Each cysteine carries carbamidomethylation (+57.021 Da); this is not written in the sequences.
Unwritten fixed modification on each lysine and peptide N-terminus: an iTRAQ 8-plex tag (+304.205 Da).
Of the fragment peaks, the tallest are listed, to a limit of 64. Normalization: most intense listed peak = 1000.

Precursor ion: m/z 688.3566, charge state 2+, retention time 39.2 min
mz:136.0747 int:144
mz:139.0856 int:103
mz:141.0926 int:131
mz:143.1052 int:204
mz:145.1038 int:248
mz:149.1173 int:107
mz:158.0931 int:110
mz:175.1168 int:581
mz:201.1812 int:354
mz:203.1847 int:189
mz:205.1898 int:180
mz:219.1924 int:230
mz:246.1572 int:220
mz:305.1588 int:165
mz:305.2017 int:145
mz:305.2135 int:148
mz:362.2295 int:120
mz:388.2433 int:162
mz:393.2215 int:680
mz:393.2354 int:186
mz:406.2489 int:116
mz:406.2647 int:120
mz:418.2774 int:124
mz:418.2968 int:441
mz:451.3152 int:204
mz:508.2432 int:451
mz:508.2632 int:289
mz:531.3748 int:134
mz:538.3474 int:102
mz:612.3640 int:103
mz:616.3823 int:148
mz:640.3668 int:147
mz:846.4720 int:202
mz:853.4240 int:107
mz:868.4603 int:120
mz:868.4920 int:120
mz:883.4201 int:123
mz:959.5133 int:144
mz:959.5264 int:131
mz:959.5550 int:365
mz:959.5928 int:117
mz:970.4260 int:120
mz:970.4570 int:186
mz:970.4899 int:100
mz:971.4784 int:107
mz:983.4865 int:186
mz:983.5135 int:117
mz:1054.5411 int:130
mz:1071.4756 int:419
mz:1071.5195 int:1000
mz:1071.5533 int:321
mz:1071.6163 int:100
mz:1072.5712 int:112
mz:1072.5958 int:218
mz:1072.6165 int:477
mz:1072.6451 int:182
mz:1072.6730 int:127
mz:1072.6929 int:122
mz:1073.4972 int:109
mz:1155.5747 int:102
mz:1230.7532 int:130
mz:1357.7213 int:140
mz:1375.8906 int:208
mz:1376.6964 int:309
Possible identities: {"TSFLDDAFR": "very high, 99%"}
Mods: only the fixed ones
Chemical formula: C55[13C]7H94N15[15N]O19
Calculated monoisotopic mass: 1374.7086 Da
Cleavages seen: 7 of 8
Order taken from the database: L4-D5
Identified fragments: 175.1168 = y(1), 393.2215 = y(3), 508.2432 = y(4), 883.4201 = y(7), 970.4570 = y(8), 406.2647 = b(1), 640.3668 = b(3), 868.4603 = b(5), 983.4865 = b(6), 1054.5411 = b(7), 158.0931 = y(1)-17, 305.1588 = y(2)-17, 612.3640 = a(3)

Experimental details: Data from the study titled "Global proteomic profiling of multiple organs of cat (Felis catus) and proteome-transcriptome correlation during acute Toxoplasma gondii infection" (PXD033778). The biological source of the sample is Felis catus. Sample details: time: 7 days post-infection. Digest: trypsin. Run on TripleTOF 5600.